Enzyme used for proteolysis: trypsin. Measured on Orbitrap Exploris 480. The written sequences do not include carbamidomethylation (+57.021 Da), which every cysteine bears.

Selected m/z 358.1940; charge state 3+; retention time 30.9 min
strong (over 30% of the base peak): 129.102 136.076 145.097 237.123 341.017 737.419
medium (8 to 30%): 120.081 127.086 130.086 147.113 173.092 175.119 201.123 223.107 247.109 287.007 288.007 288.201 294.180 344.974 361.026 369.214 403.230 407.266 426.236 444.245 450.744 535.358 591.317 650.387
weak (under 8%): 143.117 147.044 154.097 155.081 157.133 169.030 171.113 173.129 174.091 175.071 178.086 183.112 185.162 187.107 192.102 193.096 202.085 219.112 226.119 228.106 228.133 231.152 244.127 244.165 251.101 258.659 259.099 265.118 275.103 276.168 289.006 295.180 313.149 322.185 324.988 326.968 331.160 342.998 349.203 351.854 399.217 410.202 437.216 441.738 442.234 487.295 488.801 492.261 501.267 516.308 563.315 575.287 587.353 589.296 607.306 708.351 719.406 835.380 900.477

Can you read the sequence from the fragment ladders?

At charge 3+, a precursor m/z of 358.1940 gives a neutral mass of 1071.560 Da.

y series, C-terminal residue first, counted from water plus a proton (19.018):
y1 147.113: +128.095 = K
y2 294.180: +147.067 = F
y3 407.266: +113.086 = L/I
y4 535.358: +128.092 = K
y5 650.387: +115.029 = D
y6 737.419: +87.032 = S
y7 900.477: +163.058 = Y
Subtracting the last y ion from MH+: 172.09 = a mass that would fit A + T

What the steps support is [172.09]YSDKLFK; they leave the rest open. Each L may be isoleucine.

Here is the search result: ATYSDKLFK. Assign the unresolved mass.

172.09 Da is AT, whose residues add up to 172.085.
Its calculated mass is 1071.560 Da, and the precursor gives 1071.560.

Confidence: 0.99
Peak assignments:
mz,ion
136.08,immonium Y
737.42,y6+
237.12,int(TY-CO)
129.10,y1-H2O+
145.10,a2+
147.11,y1+
450.74,y7++
130.09,y1-NH3+
120.08,immonium F
294.18,y2+
444.25,int(SDKL)
173.09,b2+
223.11,int(YS-CO)
535.36,y4+
650.39,y5+
247.11,int(TY-H2O)
407.27,y3+
369.21,y6++
331.16,int(SDK)
501.27,y8++
265.12,int(TY)
900.48,y7+
251.10,int(YS)
155.08,b2-H2O+
719.41,y6-H2O+
244.13,int(DK)
441.74,y7-H2O++
492.26,y8-H2O++
313.15,int(SDK-H2O)
442.23,y7-NH3++
276.17,y2-H2O+